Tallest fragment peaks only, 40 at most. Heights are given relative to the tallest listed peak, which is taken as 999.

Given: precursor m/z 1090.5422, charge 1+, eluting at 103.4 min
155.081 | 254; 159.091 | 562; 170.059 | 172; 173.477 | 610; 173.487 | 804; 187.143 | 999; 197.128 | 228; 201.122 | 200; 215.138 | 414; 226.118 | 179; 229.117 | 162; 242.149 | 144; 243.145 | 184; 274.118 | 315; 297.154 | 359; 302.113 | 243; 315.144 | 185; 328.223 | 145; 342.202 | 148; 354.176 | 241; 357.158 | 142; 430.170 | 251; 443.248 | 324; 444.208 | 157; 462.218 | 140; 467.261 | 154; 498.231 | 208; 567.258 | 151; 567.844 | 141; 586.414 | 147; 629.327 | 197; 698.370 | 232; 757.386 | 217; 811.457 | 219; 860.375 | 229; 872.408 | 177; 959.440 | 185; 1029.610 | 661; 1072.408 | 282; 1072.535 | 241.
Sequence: TLLDWQDSL
Est. probability: 0.99
Formula: C49H75N11O17; Calculated mass: 1089.5342 Da; Bond coverage: 7 of 8; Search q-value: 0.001; From protein: AT-rich interactive domain-containing protein 1A (ARID1A, O14497); Protein's organism: Homo sapiens; Stretches of unproven order: T1-L2
Peak assignments: Imm-W (159.091); a2 (187.143); y2-H2O (201.122); b2 (215.138); b3 (328.223); internal LLD (342.202); internal DWQ (430.170); b4 (443.248); y4-H2O (444.208); y4 (462.218); b5 (629.327); b6 (757.386); b7 (872.408); b8 (959.440); p-H2O (1072.535)

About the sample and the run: The sample was sourced from Homo sapiens. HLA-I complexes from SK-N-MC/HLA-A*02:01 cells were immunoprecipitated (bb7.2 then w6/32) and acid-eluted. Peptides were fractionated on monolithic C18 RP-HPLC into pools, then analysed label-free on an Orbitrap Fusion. Experimental condition: run type: fraction series; strain: SK-N-MC expressing HLA-A*02:01; material: cells; health: Ewing sarcoma; treatment: interferon gamma; dose: 100 IU/mL; time: 24 h; extract: HLA class I peptides (bb7.2 immunoprecipitation); fraction: 2. Protease digestion: not performed. Which instrument and fragmentation? Orbitrap Fusion and HCD.